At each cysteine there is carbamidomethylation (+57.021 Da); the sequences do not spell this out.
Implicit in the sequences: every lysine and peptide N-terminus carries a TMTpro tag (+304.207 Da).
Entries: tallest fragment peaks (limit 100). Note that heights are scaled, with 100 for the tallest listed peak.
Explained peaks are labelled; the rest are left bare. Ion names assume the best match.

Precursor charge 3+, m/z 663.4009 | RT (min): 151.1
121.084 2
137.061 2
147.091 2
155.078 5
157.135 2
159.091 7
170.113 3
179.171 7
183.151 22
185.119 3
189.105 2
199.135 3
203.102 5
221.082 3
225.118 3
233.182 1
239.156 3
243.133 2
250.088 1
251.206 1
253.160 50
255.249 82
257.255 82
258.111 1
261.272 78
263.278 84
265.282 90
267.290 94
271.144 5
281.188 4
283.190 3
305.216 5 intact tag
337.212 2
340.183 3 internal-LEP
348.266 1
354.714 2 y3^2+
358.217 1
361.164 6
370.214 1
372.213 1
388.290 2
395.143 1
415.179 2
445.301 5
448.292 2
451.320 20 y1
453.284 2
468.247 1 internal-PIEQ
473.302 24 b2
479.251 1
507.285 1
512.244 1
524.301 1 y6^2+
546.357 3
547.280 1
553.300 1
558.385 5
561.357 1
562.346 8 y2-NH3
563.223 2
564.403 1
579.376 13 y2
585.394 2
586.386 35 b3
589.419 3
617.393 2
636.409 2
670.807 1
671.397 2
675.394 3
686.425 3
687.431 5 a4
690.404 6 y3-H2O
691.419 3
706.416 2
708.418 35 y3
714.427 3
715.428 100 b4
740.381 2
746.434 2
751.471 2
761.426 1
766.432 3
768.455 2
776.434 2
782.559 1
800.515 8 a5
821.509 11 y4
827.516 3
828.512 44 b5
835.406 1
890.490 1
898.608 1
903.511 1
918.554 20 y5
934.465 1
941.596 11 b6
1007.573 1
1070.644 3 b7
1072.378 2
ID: PALELLEPIEQK
Confidence: probable
Mods: only the fixed ones
Molecular formula: C79[13C]14H156N16[15N]4O26
Calculated monoisotopic mass: 1987.1851 Da
Bond coverage: 10 of 11
Measured neutral mass: 1987.181 Da

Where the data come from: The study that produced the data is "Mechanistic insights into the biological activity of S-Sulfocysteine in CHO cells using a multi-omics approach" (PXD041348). Species of origin: Cricetulus griseus. Conditions of this sample: run type: fraction series; strain: CHO-K1 GS; material: cells; extract: tryptic peptides, high pH reversed-phase fraction; fraction: fraction 3. Enzyme: trypsin. The measurements were made on timsTOF Pro.